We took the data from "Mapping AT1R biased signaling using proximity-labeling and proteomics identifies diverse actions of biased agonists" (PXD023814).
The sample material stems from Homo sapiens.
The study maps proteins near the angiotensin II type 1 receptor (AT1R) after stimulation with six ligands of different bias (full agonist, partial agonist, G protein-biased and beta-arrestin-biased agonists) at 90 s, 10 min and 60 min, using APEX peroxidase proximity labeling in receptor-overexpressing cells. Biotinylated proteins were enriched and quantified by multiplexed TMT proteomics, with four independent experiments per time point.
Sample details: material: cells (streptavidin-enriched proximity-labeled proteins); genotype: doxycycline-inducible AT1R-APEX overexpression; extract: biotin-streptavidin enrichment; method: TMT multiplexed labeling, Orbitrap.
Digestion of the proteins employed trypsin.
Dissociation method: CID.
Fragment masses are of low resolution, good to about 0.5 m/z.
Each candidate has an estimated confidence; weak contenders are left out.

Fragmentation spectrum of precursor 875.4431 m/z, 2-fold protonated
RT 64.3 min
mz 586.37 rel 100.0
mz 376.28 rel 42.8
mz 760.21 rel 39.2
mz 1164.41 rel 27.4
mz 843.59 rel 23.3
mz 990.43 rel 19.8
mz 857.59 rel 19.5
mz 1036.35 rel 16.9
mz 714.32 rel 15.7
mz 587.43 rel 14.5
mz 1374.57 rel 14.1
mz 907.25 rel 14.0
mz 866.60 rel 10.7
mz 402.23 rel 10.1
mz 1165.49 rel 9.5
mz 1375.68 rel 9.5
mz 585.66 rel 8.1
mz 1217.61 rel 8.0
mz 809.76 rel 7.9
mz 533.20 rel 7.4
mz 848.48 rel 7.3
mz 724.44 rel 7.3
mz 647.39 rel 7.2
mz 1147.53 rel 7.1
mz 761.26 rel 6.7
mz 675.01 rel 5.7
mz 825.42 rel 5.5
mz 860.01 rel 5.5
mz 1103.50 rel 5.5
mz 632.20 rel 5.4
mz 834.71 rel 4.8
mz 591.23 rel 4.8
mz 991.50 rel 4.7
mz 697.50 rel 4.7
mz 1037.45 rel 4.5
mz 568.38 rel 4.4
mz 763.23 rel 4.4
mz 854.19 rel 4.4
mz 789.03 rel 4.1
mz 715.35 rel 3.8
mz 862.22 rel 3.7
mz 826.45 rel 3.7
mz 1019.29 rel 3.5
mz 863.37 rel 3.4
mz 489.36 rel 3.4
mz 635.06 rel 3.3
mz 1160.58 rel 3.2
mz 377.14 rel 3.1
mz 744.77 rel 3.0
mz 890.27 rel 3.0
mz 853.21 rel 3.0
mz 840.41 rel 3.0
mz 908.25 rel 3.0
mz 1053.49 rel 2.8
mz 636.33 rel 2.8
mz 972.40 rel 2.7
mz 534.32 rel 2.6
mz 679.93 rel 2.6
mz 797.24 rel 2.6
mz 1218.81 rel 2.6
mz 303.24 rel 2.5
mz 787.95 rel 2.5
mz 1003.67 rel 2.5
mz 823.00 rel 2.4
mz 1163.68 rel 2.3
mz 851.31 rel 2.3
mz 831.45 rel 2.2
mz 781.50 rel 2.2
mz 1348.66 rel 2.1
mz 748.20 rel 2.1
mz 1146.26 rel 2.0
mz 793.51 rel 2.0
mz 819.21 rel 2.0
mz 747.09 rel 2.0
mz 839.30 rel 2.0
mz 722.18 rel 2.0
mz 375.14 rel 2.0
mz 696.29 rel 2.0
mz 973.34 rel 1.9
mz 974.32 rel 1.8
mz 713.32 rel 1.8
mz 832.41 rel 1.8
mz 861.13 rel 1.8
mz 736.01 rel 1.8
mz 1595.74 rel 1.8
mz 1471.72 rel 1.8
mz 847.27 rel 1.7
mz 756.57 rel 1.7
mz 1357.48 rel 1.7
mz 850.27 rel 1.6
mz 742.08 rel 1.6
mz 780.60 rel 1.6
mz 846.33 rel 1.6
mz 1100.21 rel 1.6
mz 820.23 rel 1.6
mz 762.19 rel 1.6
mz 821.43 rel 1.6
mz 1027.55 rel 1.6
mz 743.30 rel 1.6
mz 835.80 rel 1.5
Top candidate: (ac)-MEVMNLM(ox)EQPIK(tmt)
Est. probability: 0.99
Chemical formula: C72[13C]4H129N16[15N]O23S3 | Calculated mass: 1748.8714 Da | Error: +0.1 ppm | Explained intensity: 72% | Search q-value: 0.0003 | Species: Homo sapiens
What each peak is: y3 (586.37), y1 (376.28), b6 (760.21), b9 (1164.41), y5 (843.59), y6 (990.43), b8 (1036.35), y4 (714.32), y3 isotope (587.43), b11 (1374.57), b7 (907.25), prec-H2O^2+ (866.60), b3 (402.23), b9 isotope (1165.49), b11 isotope (1375.68), y8 (1217.61), b4 (533.20), y10^2+ (724.44), b5 (647.39), b9-NH3 (1147.53), b6 isotope (761.26), y9^2+ (675.01), y5-H2O (825.42), y7 (1103.50), y6 isotope (991.50), b8 isotope (1037.45), y3-H2O (568.38), y11^2+ (789.03), y4 isotope (715.35), b8-NH3 (1019.29), y2 (489.36), y1 isotope (377.14), b7-NH3 (890.27), b7 isotope (908.25), y6-H2O (972.40), b4 isotope (534.32), b2 (303.24), y9 (1348.66), y6-H2O isotope (973.34)